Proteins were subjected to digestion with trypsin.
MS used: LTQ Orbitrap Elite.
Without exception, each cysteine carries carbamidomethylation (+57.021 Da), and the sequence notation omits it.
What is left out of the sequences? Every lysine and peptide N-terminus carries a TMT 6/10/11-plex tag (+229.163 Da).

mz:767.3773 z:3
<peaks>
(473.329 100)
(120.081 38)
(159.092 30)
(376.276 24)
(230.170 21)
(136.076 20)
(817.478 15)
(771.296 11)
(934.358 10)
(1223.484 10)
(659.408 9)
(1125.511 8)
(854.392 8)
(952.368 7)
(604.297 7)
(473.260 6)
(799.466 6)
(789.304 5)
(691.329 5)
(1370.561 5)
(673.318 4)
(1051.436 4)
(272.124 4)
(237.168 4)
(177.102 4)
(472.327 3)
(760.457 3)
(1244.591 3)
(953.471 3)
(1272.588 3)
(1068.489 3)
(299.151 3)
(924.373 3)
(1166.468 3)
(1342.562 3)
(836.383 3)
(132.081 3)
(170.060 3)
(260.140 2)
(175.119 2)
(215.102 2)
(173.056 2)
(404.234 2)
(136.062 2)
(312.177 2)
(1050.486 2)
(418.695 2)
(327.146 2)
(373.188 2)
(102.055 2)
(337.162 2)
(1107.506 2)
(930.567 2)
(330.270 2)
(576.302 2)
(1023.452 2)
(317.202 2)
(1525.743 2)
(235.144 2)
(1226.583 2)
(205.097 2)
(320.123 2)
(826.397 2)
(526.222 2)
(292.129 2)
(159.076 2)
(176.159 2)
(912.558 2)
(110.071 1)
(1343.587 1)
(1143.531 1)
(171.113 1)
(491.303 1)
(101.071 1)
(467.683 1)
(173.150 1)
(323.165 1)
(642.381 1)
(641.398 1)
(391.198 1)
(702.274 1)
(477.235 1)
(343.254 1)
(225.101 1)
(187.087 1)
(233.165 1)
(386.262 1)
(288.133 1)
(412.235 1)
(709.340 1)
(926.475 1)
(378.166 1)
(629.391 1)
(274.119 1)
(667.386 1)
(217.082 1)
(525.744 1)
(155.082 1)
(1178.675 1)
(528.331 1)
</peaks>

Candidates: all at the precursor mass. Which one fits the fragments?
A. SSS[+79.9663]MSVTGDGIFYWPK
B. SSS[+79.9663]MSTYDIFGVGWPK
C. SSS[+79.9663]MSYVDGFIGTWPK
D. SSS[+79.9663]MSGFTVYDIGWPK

C
Ion types: b and y; matched: 8 for A, 8 for B, 16 for C and 8 for D.

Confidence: 0.95
Assigned peaks: Imm-F = 120.081, Imm-Y = 136.076, int GT = 159.076, Imm-W = 159.092, int IG = 171.113, int DG = 173.056, int GF-CO = 177.102, int GF = 205.097, int VD = 215.102, intact tag = 230.170, y2^2 = 237.168, int TW-CO = 260.140, int VDG = 272.124, int TW = 288.133, b1 = 317.202, int DGF = 320.123, y1 = 376.276, int YVD = 378.166, b2 = 404.234, b3-H3PO4 = 473.260, y2 = 473.329, b4-H3PO4 = 604.297, y3-H2O = 641.398, y3-NH3 = 642.381, y3 = 659.408, b5-H3PO4 = 691.329, b4 = 702.274, y4 = 760.457, b5-H2O = 771.296, b5 = 789.304, y5-H2O = 799.466, y5 = 817.478, b6-H3PO4 = 854.392, y6-H2O = 912.558, a6 = 924.373, y6 = 930.567, b6-H2O = 934.358, b6 = 952.368, b7 = 1051.436, b8-H3PO4 = 1068.489, b9-H3PO4 = 1125.511, b8 = 1166.468, b9 = 1223.484, b10-H3PO4 = 1272.588, a10 = 1342.562, b10 = 1370.561